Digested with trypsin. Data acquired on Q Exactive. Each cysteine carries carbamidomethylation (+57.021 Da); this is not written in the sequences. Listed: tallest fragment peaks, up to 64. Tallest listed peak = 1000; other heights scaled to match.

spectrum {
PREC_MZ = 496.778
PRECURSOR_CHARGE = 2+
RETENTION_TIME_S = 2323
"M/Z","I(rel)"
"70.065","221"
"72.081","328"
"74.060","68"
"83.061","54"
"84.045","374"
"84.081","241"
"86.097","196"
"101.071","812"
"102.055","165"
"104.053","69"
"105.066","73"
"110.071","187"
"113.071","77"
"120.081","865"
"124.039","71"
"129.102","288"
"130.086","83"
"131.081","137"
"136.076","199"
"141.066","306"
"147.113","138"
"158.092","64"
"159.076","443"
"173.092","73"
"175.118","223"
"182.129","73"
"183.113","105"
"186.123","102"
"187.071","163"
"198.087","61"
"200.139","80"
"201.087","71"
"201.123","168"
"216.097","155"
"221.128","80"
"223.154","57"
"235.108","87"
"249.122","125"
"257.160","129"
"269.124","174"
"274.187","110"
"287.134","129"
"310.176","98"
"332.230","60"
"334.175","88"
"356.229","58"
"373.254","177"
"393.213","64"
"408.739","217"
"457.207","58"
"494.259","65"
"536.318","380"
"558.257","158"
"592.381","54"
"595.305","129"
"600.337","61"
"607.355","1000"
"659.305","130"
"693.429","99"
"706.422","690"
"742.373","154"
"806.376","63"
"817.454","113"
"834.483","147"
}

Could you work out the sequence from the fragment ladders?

Precursor record: m/z 496.778 | charge 2+ | neutral mass 991.541 Da.

Starting from water plus a proton (19.018), the y series reads from the C-terminus:
y1 175.118: +156.100 = R
y2 274.187: +99.069 = V
y3 373.254: +99.067 = V
y4 536.318: +163.064 = Y
y5 607.355: +71.037 = A
y6 706.422: +99.067 = V
y7 834.483: +128.061 = Q
Remaining mass between the last y ion and MH+: 158.07 = possibly A + S, or G + T

The b ladder begins at 1.007 (a proton) and is read from the N-terminus:
b2 159.076: +158.069 = possibly A + S, or G + T
b3 287.134: +128.058 = Q

That gives <gap 158.069>QVAYVVR; these steps do not settle the rest.

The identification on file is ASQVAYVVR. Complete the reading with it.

The gap of 158.069 is AS, calculated 158.069.
Its calculated mass is 991.545 Da, and the precursor gives 991.541.

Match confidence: 0.99
Assignments: y1 (175.118), y2 (274.187), y3 (373.254), y4 (536.318), y5 (607.355), y6 (706.422), y7 (834.483), b2 (159.076), b3 (287.134), y1-NH3 (158.092), y2-NH3 (257.160), y3-NH3 (356.229), y7-NH3 (817.454), b2-H2O (141.066), b3-H2O (269.124), a2 (131.081), SQ-H2O internal (198.087), SQ internal (216.097), AY internal (235.108), VAY internal (334.175), Imm-V (72.081), Imm-Q-NH3 (84.045), Imm-Q (101.071), Imm-Y (136.076)